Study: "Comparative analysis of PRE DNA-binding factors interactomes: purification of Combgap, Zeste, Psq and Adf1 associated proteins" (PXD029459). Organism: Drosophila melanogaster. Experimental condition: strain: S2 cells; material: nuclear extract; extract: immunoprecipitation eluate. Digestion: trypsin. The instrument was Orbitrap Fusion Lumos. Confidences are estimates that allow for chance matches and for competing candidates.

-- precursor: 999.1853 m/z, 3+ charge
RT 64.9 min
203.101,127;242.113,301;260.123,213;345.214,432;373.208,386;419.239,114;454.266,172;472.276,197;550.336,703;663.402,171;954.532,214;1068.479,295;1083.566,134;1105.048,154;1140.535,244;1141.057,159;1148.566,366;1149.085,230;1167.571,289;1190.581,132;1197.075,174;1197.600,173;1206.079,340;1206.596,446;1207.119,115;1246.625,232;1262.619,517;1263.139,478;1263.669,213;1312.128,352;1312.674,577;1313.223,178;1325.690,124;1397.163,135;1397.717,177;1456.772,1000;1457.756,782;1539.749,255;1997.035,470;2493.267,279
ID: TTGIVLDSGDGVSHTVPIYEGYALPHAIL - 90%
Modifications: none
Chemical formula: C136H211N33O43
Calculated monoisotopic mass: 2994.5339 Da
Precursor error: +0.1 ppm
Bond coverage: 13 of 28
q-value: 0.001
Specificity: one end was not made by the enzyme
Peak identities:
| m/z | ion |
|---|---|
| 550.336 | y5 |
| 663.402 | y6 |
| 954.532 | y9 |
| 1083.566 | y10 |
| 1246.625 | y11 |
| 1456.772 | y13 |
| 1105.048 | y21++ |
| 1148.566 | y22++ |
| 1206.079 | y23++ |
| 1262.619 | y24++ |
| 203.101 | b2 |
| 260.123 | b3 |
| 373.208 | b4 |
| 472.276 | b5 |
| 1539.749 | b16 |
| 1197.075 | y23-H2O++ |
| 242.113 | b3-H2O |
| 454.266 | b5-H2O |
| 1263.139 | b25-H2O++ |
| 419.239 | internal ALPH |